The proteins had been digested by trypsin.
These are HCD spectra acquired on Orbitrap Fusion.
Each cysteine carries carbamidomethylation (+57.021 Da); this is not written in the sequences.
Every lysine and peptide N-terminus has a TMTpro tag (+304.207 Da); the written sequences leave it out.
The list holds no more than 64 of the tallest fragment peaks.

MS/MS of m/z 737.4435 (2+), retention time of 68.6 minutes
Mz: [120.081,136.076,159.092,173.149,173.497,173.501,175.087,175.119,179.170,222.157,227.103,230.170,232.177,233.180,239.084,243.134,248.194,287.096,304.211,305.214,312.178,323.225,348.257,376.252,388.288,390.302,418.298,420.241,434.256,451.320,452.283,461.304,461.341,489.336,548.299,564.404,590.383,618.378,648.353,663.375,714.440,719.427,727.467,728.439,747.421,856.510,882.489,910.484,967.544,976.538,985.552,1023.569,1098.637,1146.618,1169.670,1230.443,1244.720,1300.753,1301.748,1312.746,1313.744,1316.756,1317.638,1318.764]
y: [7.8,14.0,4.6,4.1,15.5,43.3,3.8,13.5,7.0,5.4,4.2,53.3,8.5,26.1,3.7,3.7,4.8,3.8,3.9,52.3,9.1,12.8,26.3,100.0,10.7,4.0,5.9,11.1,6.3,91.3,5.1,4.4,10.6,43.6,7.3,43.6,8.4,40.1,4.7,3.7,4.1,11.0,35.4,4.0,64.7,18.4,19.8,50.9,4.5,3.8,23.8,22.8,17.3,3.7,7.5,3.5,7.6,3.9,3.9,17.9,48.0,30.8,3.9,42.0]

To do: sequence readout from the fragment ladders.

Precursor (2+) at m/z 737.4435: neutral mass 1472.872 Da.

y series (read from the C-terminus; start 19.018, water plus a proton):
y1 451.320: +432.302 = K(+304.21)
y2 564.404: +113.084 = L/I
y3 727.467: +163.063 = Y
y4 856.510: +129.043 = E
y5 985.552: +129.042 = E
y6 1098.637: +113.085 = L/I
How far from the last y ion to MH+? 375.24 = A with the terminal +304.21

The b series goes from the N-terminus, and its starting value is a proton (1.007):
b1 376.252: +375.245 = A with the terminal +304.21
b2 489.336: +113.084 = L/I
b3 618.378: +129.042 = E
b4 747.421: +129.043 = E
b5 910.484: +163.063 = Y
b6 1023.569: +113.085 = L/I
Last b ion to whole peptide (MH+, less water): 432.30 = K(+304.21)

Record: peptide AIEEYLK, matched; mass 1472.874 Da, calculated. Caveat: nothing in these steps tells L from I.

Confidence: 0.99
Annotation: imm Y at 136.076, internal-IE at 243.134, tag ion at 305.214, a1 at 348.257, b1 at 376.252, y4-NH3²⁺ at 420.241, y1 at 451.320, a2 at 461.341, b2 at 489.336, y2 at 564.404, a3 at 590.383, b3 at 618.378, a4 at 719.427, y3 at 727.467, parent-H2O²⁺ at 728.439, b4 at 747.421, y4 at 856.510, a5 at 882.489, b5 at 910.484, y5-H2O at 967.544, y5 at 985.552, b6 at 1023.569, y6 at 1098.637